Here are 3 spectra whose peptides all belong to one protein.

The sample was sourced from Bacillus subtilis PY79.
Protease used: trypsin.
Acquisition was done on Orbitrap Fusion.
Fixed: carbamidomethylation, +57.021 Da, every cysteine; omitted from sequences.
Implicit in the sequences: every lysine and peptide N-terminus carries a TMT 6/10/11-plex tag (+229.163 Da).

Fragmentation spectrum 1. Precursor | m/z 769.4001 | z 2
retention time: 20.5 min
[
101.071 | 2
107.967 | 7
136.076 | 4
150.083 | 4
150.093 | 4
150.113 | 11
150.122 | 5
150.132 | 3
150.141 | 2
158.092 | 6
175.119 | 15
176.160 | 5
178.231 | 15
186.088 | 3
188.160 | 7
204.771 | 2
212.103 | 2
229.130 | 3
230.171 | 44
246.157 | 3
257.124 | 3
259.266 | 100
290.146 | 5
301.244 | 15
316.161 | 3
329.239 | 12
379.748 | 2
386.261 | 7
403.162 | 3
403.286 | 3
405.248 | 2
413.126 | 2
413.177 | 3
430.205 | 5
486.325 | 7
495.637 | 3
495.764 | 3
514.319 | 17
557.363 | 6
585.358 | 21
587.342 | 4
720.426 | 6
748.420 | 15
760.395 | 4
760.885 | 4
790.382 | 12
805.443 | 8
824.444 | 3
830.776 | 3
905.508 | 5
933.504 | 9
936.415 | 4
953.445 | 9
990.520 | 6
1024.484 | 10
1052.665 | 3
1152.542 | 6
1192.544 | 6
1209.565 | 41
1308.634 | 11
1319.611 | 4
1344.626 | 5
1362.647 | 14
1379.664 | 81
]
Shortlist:
  VGQAYGQGTNSAR [0.99]
Peak annotations: y1 at 175.119 | y2 at 246.157 | y8 at 790.382 | y9 at 953.445 | y10 at 1024.484 | y11 at 1152.542 | y12 at 1209.565 | b1 at 329.239 | b2 at 386.261 | b3 at 514.319 | b4 at 585.358 | b5 at 748.420 | b6 at 805.443 | b7 at 933.504 | b8 at 990.520 | y1-NH3 at 158.092 | y2-NH3 at 229.130 | y3-NH3 at 316.161 | y4-NH3 at 430.205 | y9-NH3 at 936.415 | y12-NH3 at 1192.544 | a1 at 301.244 | a3 at 486.325 | a4 at 557.363 | a5 at 720.426 | a7 at 905.508 | precursor-H2O 2+ at 760.395 | precursor-NH3 2+ at 760.885 | int. GQA at 257.124 | imm. Q at 101.071 | imm. Y at 136.076 | cleaved tag at 230.171

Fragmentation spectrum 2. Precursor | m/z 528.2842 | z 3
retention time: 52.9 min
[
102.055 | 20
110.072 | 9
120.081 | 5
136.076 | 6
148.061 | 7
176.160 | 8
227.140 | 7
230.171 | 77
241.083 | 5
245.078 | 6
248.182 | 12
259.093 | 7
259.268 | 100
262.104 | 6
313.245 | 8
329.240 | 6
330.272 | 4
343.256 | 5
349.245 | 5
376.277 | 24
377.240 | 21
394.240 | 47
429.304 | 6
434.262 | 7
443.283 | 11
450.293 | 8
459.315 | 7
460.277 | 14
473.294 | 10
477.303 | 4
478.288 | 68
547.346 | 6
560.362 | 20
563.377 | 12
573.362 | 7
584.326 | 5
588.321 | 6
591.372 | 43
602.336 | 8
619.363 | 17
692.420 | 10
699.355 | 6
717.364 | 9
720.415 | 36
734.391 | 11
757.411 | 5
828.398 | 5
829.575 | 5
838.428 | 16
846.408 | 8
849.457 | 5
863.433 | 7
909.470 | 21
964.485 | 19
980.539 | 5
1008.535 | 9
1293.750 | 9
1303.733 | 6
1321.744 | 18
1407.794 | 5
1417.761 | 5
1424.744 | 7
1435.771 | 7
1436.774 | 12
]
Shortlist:
  FTLEEDKNE [0.99]
Peak annotations: y1 at 148.061 | y2 at 262.104 | y3 at 619.363 | y4 at 734.391 | y5 at 863.433 | b1 at 377.240 | b2 at 478.288 | b3 at 591.372 | b4 at 720.415 | b5 at 849.457 | b6 at 964.485 | b7 at 1321.744 | y2-NH3 at 245.078 | y3-NH3 at 602.336 | y4-NH3 at 717.364 | y5-NH3 at 846.408 | b2-H2O at 460.277 | b3-H2O at 573.362 | b7-H2O at 1303.733 | a1 at 349.245 | a2 at 450.293 | a3 at 563.377 | a4 at 692.420 | a7 at 1293.750 | imm. E at 102.055 | imm. F at 120.081 | cleaved tag at 230.171

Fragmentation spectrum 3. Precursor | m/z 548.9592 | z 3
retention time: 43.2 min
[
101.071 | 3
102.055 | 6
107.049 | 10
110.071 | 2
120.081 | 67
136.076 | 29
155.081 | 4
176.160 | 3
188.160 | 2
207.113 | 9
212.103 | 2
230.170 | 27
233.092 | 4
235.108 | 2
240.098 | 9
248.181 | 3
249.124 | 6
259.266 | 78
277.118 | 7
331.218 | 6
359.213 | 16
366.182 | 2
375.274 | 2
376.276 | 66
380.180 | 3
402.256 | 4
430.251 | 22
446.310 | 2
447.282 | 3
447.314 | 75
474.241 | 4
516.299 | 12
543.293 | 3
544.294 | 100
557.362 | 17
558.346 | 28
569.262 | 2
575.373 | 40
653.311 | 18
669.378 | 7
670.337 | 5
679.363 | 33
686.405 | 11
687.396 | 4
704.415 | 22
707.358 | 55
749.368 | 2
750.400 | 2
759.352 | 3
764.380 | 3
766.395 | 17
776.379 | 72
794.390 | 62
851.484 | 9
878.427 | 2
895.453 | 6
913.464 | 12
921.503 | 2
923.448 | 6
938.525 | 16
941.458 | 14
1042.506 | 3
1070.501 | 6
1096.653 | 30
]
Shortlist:
  EANYSFEQAK [0.99]
Peak annotations: y1 at 376.276 | y2 at 447.314 | y3 at 575.373 | y4 at 704.415 | y5 at 851.484 | y6 at 938.525 | b1 at 359.213 | b2 at 430.251 | b3 at 544.294 | b4 at 707.358 | b5 at 794.390 | b6 at 941.458 | b7 at 1070.501 | y3-H2O at 557.362 | y3-NH3 at 558.346 | y4-H2O at 686.405 | b5-H2O at 776.379 | b6-H2O at 923.448 | a1 at 331.218 | a2 at 402.256 | a3 at 516.299 | a4 at 679.363 | a5 at 766.395 | a6 at 913.464 | a7 at 1042.506 | int. SF-CO at 207.113 | int. SF at 235.108 | int. FE-CO at 249.124 | int. FE at 277.118 | imm. Q at 101.071 | imm. E at 102.055 | imm. F at 120.081 | imm. Y at 136.076 | cleaved tag at 230.170

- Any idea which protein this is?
  Probable cytosol aminopeptidase (pepA, O32106).

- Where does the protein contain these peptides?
  EANYSFEQAK (77-86), VGQAYGQGTNSAR (170-182), FTLEEDKNE (492-500).

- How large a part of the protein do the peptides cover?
  covered=32; length=500 residues; coverage=6%